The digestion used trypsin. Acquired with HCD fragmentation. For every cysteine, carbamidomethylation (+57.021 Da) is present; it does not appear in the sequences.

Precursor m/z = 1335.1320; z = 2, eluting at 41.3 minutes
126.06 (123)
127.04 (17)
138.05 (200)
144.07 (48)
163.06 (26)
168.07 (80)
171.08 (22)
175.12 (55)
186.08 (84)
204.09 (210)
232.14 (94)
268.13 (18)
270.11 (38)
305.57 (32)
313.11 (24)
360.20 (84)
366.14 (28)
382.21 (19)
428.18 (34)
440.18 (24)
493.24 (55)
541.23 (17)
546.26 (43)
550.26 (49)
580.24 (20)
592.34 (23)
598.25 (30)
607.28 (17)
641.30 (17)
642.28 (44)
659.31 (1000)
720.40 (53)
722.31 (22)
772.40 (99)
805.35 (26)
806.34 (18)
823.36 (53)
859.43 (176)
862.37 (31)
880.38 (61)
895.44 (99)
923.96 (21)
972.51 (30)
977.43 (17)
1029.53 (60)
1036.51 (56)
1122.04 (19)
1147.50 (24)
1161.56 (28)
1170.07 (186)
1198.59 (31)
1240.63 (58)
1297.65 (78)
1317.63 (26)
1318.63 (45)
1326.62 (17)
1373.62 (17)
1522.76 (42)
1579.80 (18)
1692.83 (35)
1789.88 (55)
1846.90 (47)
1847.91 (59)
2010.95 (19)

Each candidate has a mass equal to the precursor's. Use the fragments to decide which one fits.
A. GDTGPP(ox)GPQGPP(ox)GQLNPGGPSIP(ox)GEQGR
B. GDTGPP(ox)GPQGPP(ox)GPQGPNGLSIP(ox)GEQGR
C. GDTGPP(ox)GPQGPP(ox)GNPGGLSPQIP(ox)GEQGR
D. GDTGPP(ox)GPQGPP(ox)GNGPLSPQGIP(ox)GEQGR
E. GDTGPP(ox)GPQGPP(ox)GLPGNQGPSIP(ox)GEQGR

Choice B (GDTGPP(ox)GPQGPP(ox)GPQGPNGLSIP(ox)GEQGR). The number of matched b and y ions is 25 for A, 29 for B, 24 for C, 24 for D and 25 for E.

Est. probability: 0.90
Marked peaks: {"175.12": "y1", "232.14": "y2", "360.20": "y3", "546.26": "y5", "659.31": "y6", "772.40": "y7", "859.43": "y8", "972.51": "y9", "1029.53": "y10", "1240.63": "y12", "1297.65": "y13", "1522.76": "y15", "1579.80": "y16", "1692.83": "y17", "1789.88": "y18", "895.44": "y18 2+", "1846.90": "y19", "923.96": "y19 2+", "1036.51": "y21 2+", "1170.07": "y24 2+", "1198.59": "y25 2+", "428.18": "b5", "541.23": "b6", "598.25": "b7", "823.36": "b9", "880.38": "b10", "977.43": "b11", "1147.50": "b13", "2010.95": "b22", "641.30": "y6-H2O", "642.28": "y6-NH3", "1161.56": "y24-NH3 2+", "313.11": "b4-H2O", "580.24": "b7-H2O", "805.35": "b9-H2O", "806.34": "b9-NH3", "862.37": "b10-H2O", "1326.62": "precursor-NH3 2+", "171.08": "internal P(ox)G", "268.13": "internal GPP(ox)", "382.21": "internal PNGL", "493.24": "internal PP(ox)GPQ", "550.26": "internal PP(ox)GPQG", "1847.91": "y19 isotope"}